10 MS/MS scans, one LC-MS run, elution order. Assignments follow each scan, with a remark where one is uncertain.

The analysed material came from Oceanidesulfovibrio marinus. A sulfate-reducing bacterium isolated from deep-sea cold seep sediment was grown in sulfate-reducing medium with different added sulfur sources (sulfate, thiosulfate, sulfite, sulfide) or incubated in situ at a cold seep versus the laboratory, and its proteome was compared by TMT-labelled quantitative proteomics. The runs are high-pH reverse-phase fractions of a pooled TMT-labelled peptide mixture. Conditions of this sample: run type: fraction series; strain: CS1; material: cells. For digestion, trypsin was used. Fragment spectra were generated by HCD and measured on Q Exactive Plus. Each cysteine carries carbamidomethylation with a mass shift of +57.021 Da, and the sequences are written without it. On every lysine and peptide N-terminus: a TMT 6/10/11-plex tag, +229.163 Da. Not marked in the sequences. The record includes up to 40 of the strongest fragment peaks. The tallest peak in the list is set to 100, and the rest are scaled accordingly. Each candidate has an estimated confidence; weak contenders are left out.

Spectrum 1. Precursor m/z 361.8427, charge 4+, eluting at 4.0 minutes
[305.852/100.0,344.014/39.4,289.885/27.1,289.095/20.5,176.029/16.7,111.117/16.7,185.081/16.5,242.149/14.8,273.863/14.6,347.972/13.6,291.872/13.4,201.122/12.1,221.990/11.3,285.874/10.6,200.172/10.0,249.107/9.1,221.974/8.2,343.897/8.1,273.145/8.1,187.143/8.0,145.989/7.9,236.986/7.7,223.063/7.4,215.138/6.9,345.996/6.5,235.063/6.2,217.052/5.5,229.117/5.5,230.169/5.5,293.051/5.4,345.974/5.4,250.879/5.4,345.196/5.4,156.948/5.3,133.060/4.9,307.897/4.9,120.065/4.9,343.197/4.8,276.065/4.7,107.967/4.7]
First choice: none found
Precursor neutral mass: 1443.342 Da

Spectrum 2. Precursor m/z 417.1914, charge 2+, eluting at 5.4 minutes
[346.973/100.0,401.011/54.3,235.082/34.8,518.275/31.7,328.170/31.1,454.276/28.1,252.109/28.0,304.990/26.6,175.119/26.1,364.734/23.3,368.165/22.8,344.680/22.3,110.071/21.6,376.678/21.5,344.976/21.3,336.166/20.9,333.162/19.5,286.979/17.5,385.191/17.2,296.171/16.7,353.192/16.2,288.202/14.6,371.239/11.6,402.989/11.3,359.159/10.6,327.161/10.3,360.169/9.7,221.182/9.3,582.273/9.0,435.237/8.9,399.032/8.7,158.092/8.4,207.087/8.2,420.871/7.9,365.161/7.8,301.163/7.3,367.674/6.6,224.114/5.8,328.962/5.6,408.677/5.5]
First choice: not identified
Precursor neutral mass: 832.368 Da

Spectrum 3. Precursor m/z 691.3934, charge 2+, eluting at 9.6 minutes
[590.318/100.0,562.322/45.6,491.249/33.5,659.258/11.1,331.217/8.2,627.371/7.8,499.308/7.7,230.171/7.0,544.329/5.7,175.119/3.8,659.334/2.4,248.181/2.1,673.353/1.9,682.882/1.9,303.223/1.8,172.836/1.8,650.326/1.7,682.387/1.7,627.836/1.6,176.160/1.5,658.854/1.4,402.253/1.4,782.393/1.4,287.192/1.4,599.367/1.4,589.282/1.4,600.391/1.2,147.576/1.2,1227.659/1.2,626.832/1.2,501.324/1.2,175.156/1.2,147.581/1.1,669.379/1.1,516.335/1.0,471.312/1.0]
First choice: TAVVHTSNPAR
Probability: 75%
Precursor neutral mass: 1380.772 Da
Peak annotations: 331.217 [b1] | 230.171 [cleaved tag] | 175.119 [y1] | 682.882 [parent-NH3++] | 303.223 [a1] | 682.387 [parent-H2O++] | 402.253 [b2] | 782.393 [y7] | 600.391 [b4] | 501.324 [b3]

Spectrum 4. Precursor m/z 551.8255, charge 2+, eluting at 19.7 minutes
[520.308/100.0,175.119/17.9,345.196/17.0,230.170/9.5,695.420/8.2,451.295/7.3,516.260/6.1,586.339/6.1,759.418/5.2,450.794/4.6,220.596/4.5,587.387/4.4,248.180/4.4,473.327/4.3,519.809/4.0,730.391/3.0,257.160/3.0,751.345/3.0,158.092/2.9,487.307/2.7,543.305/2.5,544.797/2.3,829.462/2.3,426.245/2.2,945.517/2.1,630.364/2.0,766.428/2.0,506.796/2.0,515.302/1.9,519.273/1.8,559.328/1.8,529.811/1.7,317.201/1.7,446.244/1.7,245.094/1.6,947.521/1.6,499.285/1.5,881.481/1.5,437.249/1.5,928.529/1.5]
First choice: GNDITVVR
Probability: 50%
Precursor neutral mass: 1101.636 Da
Peak annotations: 175.119 [y1] | 230.170 [cleaved tag] | 516.260 [b3] | 587.387 [y5] | 730.391 [b5] | 257.160 [y2-NH3] | 158.092 [y1-NH3] | 543.305 [parent-NH3++] | 829.462 [b6] | 928.529 [b7]

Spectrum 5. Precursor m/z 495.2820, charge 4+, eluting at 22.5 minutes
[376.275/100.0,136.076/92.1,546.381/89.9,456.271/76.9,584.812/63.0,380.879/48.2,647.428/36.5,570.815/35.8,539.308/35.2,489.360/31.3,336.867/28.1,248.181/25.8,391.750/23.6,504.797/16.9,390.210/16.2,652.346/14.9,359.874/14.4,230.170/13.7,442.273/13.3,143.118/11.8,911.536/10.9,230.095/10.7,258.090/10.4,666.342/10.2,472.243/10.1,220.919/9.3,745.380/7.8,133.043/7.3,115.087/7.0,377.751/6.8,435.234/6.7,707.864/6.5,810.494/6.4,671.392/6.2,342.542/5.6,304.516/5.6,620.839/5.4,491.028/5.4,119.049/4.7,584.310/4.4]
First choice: unassigned
Precursor neutral mass: 1977.099 Da

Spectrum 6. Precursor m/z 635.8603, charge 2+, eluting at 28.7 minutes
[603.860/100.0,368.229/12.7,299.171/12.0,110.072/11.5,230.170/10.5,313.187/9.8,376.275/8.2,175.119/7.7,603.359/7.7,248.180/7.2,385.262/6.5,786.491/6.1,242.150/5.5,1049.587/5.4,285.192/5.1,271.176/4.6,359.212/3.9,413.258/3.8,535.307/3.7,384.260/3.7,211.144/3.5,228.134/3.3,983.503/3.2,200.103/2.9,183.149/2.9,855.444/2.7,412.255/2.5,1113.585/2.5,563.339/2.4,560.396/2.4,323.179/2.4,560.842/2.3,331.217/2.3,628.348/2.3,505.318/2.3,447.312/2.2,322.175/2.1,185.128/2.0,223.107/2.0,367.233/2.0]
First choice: unassigned
Precursor neutral mass: 1269.706 Da
Several fragments fit a peptide of similar m/z: AYVYEQHPELAK, charge 3, m/z 636.02; its peaks: 376.275 [y1] | 447.312 [y2] | 560.396 [y3] | 563.339 [b3] | 786.491 [y5] | 855.444 [b5] | 983.503 [b6]

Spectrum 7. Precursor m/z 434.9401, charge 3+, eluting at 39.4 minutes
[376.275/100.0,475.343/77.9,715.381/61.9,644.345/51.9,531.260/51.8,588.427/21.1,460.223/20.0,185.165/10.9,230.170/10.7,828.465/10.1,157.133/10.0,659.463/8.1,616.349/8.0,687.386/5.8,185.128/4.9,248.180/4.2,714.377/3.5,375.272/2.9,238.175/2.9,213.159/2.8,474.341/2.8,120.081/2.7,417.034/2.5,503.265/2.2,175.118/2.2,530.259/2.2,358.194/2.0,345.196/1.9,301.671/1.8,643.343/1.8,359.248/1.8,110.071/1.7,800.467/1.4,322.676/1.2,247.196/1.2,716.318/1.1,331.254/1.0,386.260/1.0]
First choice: DDALALVK
Probability: 99%
Formula: C53[13C]8H105N11[15N]2O17
Matched intensity: 93%
Precursor neutral mass: 1301.798 Da
Peak annotations: 376.275 [y1] | 475.343 [y2] | 715.381 [b5] | 644.345 [b4] | 531.260 [b3] | 588.427 [y3] | 460.223 [b2] | 185.165 [internal-LV-CO] | 230.170 [cleaved tag] | 828.465 [b6] | 157.133 [internal-AL-CO] | 659.463 [y4] | 616.349 [a4] | 687.386 [a5] | 185.128 [internal-AL] | 238.175 [y2++] | 213.159 [internal-LV] | 503.265 [a3] | 345.196 [b1] | 359.248 [y1-NH3] | 800.467 [a6]

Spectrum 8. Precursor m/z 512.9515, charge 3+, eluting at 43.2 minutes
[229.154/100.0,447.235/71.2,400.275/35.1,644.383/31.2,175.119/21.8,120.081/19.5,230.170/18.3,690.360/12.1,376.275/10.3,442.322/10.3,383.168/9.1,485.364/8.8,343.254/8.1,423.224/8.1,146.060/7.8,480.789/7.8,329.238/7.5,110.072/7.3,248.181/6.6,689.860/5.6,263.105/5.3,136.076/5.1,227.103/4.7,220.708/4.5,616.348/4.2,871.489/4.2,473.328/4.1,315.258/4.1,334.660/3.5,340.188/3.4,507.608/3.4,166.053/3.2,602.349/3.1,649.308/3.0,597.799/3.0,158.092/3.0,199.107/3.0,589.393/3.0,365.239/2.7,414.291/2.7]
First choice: not identified
Precursor neutral mass: 1535.833 Da

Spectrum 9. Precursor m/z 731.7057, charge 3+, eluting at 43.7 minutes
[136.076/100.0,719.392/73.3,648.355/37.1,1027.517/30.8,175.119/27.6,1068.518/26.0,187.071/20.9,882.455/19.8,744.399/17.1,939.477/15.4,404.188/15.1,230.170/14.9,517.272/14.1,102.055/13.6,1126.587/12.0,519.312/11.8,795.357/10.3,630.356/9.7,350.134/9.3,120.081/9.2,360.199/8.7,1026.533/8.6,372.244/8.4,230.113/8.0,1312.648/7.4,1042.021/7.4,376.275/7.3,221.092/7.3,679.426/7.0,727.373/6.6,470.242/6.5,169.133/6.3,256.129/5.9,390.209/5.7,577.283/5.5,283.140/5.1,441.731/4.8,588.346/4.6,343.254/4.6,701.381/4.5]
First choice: no peptide assigned
Precursor neutral mass: 2192.095 Da

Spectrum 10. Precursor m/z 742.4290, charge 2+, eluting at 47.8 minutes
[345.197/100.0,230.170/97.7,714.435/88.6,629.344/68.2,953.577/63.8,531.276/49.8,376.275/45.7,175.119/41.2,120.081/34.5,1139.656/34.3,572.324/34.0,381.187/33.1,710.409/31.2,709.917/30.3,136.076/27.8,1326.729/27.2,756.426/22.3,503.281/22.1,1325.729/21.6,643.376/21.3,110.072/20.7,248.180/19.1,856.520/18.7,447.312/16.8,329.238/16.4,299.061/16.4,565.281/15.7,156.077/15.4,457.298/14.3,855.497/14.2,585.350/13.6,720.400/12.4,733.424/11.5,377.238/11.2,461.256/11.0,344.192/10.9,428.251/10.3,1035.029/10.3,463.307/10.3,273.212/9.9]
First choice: DWPPTIALSVR
Probability: 85%
Formula: C66[13C]4H111N16[15N]O18
Matched intensity: 38%
Precursor neutral mass: 1482.843 Da
Peak annotations: 345.197 [b1] | 230.170 [cleaved tag] | 953.577 [y9] | 531.276 [b2] | 175.119 [y1] | 1139.656 [y10] | 503.281 [a2] | 856.520 [y8] | 733.424 [parent-H2O++] | 344.192 [y3-NH3]